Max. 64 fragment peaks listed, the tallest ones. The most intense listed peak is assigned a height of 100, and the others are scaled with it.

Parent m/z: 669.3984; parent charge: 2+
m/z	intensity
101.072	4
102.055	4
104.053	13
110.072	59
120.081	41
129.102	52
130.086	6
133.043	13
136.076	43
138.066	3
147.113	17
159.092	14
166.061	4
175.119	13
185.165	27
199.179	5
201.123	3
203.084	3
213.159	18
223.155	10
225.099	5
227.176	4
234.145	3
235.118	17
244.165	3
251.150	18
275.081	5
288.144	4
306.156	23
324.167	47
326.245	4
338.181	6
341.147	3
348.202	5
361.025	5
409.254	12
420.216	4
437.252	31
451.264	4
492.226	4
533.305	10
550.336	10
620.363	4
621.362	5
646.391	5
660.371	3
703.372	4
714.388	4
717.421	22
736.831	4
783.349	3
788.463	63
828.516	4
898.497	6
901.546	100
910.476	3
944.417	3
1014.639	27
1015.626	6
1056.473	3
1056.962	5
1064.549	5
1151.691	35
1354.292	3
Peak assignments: 175.119 y1 +R; 420.216 y4 +TGS; 533.305 y5 +I; 646.391 y6 +L; 717.421 y7 +A; 788.463 y8 +A; 901.546 y9 +L; 1014.639 y10 +L; 1151.691 y11 +H; 324.167 b3 +VSH; 437.252 b4 +L; 550.336 b5 +L; 306.156 b3-18; 409.254 a4; 199.179 int LL-28; 223.155 int HL-28; 225.099 int SH; 227.176 int LL; 251.150 int HL; 338.181 int SHL; 451.264 int SHLL; 110.072 imm(H)
Best hit: VSHLLAALITGSR
Match confidence: 99%
Calculated mass: 1336.7827 Da | Share of listed intensity explained: 57% | Source protein: Talin (NEMVEDRAFT_v1g159935, A7RL15) | Species: Nematostella vectensis

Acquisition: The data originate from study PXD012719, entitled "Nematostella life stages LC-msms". The biological source of the sample is Nematostella vectensis. Digestion protease: trypsin. Note that the instrument was Q Exactive. Fragment peaks have been charge-reduced to 1+ wherever their charge could be determined.